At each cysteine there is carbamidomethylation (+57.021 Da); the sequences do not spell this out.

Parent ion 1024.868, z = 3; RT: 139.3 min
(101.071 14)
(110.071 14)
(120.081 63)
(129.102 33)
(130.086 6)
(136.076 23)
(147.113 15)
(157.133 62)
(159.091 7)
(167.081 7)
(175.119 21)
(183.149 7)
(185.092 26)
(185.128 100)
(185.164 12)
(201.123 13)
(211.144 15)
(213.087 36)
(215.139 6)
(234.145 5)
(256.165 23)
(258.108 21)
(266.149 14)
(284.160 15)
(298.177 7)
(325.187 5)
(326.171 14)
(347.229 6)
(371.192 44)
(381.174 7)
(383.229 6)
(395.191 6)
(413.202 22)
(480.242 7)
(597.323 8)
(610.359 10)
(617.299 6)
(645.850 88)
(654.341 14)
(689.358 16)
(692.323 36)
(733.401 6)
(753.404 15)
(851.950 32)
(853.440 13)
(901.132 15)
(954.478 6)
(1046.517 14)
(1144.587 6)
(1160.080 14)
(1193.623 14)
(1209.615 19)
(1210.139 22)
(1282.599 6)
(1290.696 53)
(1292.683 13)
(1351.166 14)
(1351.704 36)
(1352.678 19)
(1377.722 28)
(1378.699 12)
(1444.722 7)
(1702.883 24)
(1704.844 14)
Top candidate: LAADPSVVN[Deamidated]LGQGFPDISPPTYVKEELSK
Confidence: leaning, 80%
Not ruled out: LAADPSVVNLGQGFPDISPPTYVKEELSK picked at isotope +1 [doubtful, 10%]; LAADPSVVNLGQ[Deamidated]GFPDISPPTYVKEELSK [doubtful, 5%]
Protein: Kynurenine--oxoglutarate transaminase 3 (KYAT3, Q6YP21)
Organism: Homo sapiens
Observed mass: 3071.582 Da
What each peak is (best match): 101.071: Q immonium, 120.081: F immonium, 129.102: y1-H2O, 130.086: y1-NH3, 136.076: Y immonium, 147.113: y1, 157.133: a2, 167.081: int. PS-H2O, 185.092: int. PS, 185.128: b2, 201.123: int. IS, 213.087: int. DP, 234.145: y2, 256.165: b3, 258.108: int. AAD, 266.149: int. PSV-H2O, 284.160: int. PSV, 298.177: int. ISP, 326.171: int. PDI, 347.229: y3, 371.192: b4, 383.229: int. PSVV, 413.202: int. PDIS, 597.323: y10²⁺, 645.850: y11²⁺, 654.341: b7, 689.358: y12²⁺, 733.401: y6, 753.404: b8, 851.950: y15²⁺, 1046.517: y19²⁺, 1193.623: y10, 1210.139: y22²⁺, 1290.696: y11, 1351.704: y25²⁺, 1352.678: b14-H2O, 1377.722: y12, 1444.722: y27²⁺, 1702.883: y15

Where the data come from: Sample from Homo sapiens. The sample: strain: primary erythroid progenitor (CFU-E) cells; material: whole cell lysate; clinical group: healthy donor; treatment: unstimulated, growth factor deprived; method: label-free LC-MS/MS, Q Exactive. Protease: trypsin. The peptide ions were fragmented by HCD.